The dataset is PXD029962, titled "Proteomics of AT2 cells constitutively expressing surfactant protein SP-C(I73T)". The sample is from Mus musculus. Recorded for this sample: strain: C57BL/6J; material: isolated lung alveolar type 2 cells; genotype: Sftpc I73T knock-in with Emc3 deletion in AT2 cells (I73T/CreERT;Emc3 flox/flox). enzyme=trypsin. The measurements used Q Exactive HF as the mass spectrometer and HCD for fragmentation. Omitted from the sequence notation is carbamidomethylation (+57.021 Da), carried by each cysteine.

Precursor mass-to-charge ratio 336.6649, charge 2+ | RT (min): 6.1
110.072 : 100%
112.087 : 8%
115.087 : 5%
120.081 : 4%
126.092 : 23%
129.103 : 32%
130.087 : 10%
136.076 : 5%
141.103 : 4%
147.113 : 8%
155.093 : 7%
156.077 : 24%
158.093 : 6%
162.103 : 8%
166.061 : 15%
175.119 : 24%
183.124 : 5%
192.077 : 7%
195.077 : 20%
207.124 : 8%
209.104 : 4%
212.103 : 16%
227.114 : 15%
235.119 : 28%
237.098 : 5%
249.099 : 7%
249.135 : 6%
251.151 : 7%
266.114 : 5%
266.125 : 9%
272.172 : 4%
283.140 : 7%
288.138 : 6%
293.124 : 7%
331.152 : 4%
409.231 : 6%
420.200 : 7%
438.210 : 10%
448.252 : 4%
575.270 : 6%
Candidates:
1) HGAPGPH, 0.30
Neutral mass: 671.315 Da
Marked peaks: {"156.077": "y1", "266.125": "b3", "420.200": "b5", "235.119": "y2-18", "283.140": "int(GAPG)", "110.072": "imm(H)"}